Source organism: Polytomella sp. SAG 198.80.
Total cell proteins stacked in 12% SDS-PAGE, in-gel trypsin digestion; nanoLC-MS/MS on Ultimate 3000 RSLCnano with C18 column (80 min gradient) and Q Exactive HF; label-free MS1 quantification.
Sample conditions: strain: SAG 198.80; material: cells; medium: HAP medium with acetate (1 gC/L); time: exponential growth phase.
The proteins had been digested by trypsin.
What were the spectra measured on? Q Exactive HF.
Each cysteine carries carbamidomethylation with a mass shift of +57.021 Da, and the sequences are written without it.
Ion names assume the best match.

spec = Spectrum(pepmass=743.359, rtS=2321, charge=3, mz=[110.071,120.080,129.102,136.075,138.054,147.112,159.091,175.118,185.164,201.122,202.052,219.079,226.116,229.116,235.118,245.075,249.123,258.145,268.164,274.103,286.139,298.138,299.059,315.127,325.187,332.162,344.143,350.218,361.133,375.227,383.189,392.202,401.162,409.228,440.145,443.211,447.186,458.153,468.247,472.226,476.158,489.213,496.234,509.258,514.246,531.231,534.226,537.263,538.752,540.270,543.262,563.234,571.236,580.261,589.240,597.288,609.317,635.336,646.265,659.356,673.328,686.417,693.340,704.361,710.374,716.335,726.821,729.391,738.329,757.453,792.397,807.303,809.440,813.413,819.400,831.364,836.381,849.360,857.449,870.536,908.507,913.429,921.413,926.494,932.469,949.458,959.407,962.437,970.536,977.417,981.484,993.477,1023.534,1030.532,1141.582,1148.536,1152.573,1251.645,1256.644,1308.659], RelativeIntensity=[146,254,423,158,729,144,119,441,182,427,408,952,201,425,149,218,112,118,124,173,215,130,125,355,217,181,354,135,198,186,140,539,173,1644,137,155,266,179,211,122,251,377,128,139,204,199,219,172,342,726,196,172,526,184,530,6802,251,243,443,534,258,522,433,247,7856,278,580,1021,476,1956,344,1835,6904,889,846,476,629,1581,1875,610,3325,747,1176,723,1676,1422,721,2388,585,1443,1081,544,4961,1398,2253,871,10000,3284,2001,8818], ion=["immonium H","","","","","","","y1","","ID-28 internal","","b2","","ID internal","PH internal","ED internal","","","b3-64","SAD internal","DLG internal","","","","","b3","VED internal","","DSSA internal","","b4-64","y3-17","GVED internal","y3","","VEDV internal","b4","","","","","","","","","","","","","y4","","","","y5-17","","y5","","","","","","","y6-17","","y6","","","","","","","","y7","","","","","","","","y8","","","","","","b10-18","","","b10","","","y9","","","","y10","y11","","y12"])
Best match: AM[+15.9949]IDSSADLGVEDVVIGMPHR
Posterior probability: 0.99
Modifications: oxidation on M2
Chemical formula: C93H154N26O33S2
Matched intensity: 60%
Protein match: 2-oxoglutarate dehydrogenase, mitochondrial (PPAR00522_LOCUS21743, A0A7S0YTI5)
Precursor neutral mass: 2227.055 Da
Residues whose order the peaks leave open: A1-M2, S5-L9, P19-H20